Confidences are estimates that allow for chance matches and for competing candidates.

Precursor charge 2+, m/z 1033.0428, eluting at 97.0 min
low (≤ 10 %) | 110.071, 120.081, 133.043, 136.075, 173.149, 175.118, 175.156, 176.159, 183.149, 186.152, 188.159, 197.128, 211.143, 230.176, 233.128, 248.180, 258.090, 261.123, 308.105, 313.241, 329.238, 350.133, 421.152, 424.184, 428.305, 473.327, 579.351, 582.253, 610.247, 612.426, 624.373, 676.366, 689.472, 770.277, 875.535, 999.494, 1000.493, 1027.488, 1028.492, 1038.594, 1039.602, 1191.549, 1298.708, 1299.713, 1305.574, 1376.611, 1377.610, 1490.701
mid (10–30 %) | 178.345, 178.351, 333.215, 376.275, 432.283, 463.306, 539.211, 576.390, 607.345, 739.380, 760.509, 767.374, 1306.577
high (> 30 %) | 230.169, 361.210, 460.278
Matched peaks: imm F 120.081, imm C(cam) 133.043, imm Y 136.075, cleaved tag 230.169, PY-CO internal 233.128, C(cam)P internal 258.090, PY internal 261.123, FC(cam) internal 308.105, a1 333.215, YDA internal 350.133, b1 361.210, y1 376.275, C(cam)PY internal 421.152, PYY internal 424.184, a2 432.283, b2 460.278, y2 463.306, PYYD internal 539.211, y3 576.390, a3 579.351, b3 607.345, PYYDA internal 610.247, y4 689.472, a4 739.380, y5 760.509, b4 767.374, y6 875.535, a6 999.494, a6 M+1 1000.493, b6 1027.488, y7 1038.594, y7 M+1 1039.602, y9 1298.708, b8 1305.574, b9 1376.611
Putative peptide: (tmt)-MVFC(cam)PYYDAILSK(tmt)
Estimated probability: 0.99
Modified residues: a TMT 6/10/11-plex tag on the N-terminus, carbamidomethylation on C4 and a TMT 6/10/11-plex tag on K13 | Chemical formula: C91[13C]8H151N17[15N]2O24S2 | Theoretical neutral mass: 2064.0830 Da | Precursor error: -5.8 ppm | Intensity explained: 74% | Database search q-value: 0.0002 | Observed mass: 2064.071 Da

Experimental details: The study covers Homo sapiens and Mus musculus. Conditions of this sample: material: patient-derived xenograft tumor; clinical group: ER-positive breast cancer; fraction: 04. Proteolytic enzyme: trypsin. Precursors were fragmented using HCD; instrument: LTQ Orbitrap.